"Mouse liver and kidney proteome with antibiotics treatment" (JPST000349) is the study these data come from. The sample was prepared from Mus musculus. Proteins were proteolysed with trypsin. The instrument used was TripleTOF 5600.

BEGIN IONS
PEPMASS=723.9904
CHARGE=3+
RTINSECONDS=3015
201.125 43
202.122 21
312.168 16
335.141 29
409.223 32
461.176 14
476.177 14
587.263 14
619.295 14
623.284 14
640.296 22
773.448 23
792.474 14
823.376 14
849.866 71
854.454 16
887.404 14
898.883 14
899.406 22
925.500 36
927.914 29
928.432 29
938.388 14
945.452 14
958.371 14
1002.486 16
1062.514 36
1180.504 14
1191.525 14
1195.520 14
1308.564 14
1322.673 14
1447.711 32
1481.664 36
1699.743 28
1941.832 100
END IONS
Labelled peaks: 409.22 = y3, 640.30 = y5, 1062.51 = y9, 849.87 = y14++, 899.41 = y15++, 927.91 = y16++, 1941.83 = y17, 623.28 = y5-NH3, 201.13 = a2, 476.18 = int(VTDC[+57.0215])
Interpretation: DLSGVTDC[+57.0215]MEHALTAC[+57.0215]HPR
Chance of being right: 0.90
Other candidates: none close
PTMs: carbamidomethylation on C8 and carbamidomethylation on C16 | Theoretical neutral mass: 2168.9401 Da | Precursor error: +4.2 ppm | Intensity explained: 43% | Bonds covered: 7 of 18 | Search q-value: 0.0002 | From protein: Retinol dehydrogenase 16 (Rdh16, O54909) | Residues: 260-278 | Organism: Mus musculus | Neutral mass: 2168.949 Da | Order not fixed by the main ion series: D1-L2, T6-E10, H11-T14, A15-C16, H17-R19